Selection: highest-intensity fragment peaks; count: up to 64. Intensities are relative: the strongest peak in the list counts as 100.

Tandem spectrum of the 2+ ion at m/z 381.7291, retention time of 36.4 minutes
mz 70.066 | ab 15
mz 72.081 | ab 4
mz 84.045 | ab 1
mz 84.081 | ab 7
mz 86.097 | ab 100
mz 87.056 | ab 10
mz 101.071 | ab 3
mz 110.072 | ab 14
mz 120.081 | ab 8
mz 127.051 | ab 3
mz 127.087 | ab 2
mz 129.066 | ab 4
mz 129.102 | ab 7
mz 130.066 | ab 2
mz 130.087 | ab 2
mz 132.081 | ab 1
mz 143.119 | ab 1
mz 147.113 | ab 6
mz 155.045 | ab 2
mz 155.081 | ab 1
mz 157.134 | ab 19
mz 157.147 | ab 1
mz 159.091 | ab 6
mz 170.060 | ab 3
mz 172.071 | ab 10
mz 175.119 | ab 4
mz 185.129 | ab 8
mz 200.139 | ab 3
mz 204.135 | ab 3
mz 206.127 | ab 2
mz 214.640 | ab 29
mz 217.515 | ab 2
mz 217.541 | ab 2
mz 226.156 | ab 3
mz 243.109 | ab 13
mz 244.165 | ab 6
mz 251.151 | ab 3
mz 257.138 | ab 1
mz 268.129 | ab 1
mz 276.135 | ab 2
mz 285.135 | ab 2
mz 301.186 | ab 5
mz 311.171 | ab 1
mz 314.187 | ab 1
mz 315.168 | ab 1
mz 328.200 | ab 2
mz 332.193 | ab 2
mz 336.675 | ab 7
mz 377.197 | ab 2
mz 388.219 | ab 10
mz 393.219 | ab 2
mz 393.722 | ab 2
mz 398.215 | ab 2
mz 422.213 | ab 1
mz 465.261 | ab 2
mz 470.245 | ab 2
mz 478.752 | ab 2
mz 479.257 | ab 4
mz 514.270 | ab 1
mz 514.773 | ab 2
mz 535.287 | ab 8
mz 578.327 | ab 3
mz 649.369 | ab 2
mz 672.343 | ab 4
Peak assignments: 147.113 [y(1)]; 204.135 [y(2)]; 332.193 [y(3)]; 479.257 [y(4)]; 578.327 [y(5)]; 649.369 [y(6)]; 185.129 [b(2)]; 129.102 [y(1)-H2O]; 130.087 [y(1)-NH3]; 315.168 [y(3)-NH3]; 157.134 [a(2)]; 276.135 [internal-FQ]; 72.081 [immonium V]; 84.045 [immonium Q-NH3]; 84.081 [immonium K-NH3]; 86.097 [immonium L/I]; 101.071 [immonium Q]; 120.081 [immonium F]
Peptide matches:
- IAVFQGK (secure, 99%)
Modified residues: none; Formula: C36H59N9O9; Intensity explained: 47%; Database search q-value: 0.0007; Neutral mass: 761.444 Da
Probable second peptide in the scan: LAGNLHFSGPK [z=3] - 244.165 [y(2)]; 301.186 [y(3)]; 388.219 [y(4)]; 535.287 [y(5)]; 672.343 [y(6)]

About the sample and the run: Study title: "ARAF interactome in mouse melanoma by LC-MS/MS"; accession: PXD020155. Origin (species): Mus musculus. Recorded for this sample: strain: NRAS-mutated mouse melanoma cells; material: cultured melanoma cells; medium: HAM F-12 with 10% fetal bovine serum; extract: anti-ARAF immunoprecipitation, on-bead tryptic digest. The peptides result from digestion with trypsin. The peptide ions were fragmented by HCD; the mass spectrometer was Q Exactive HF-X.